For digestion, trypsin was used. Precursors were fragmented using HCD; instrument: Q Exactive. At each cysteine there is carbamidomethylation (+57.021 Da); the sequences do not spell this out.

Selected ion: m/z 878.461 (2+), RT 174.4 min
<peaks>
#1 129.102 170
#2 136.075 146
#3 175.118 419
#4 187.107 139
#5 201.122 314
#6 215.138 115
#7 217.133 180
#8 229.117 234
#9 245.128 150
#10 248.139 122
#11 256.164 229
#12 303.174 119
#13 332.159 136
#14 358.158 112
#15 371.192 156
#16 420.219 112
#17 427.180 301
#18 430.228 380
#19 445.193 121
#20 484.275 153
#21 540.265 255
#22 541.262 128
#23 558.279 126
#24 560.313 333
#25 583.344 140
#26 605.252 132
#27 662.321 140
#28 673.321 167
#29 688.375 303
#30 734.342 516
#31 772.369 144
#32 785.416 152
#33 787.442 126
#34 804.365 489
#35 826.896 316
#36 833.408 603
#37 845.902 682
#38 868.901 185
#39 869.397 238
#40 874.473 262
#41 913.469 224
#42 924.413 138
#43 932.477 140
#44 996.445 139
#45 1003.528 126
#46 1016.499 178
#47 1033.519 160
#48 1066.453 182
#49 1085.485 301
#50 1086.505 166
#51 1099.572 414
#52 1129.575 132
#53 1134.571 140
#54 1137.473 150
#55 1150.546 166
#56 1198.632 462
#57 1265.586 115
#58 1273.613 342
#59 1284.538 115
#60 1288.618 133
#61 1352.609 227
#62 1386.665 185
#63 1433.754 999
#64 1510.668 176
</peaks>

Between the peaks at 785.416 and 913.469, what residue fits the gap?
The observed gap, 128.053, agrees with the residue mass of glutamine (Q), 128.059.

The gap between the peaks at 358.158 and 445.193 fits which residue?
The interval measures 87.035 and matches serine (S), residue mass 87.032.

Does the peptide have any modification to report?
None to report.

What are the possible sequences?
DLESIVSVQVQQPDAK, 99%

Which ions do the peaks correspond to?
430.228 [y4], 785.416 [y7], 913.469 [y8], 1099.572 [y10], 229.117 [b2], 358.158 [b3], 445.193 [b4], 558.279 [b5], 1198.632 [b11], 129.102 [y1-18], 541.262 [y5-17], 427.180 [b4-18], 540.265 [b5-18], 201.122 [a2]

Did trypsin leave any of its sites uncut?
No site was missed.

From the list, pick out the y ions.
y4, y7, y8 and y10.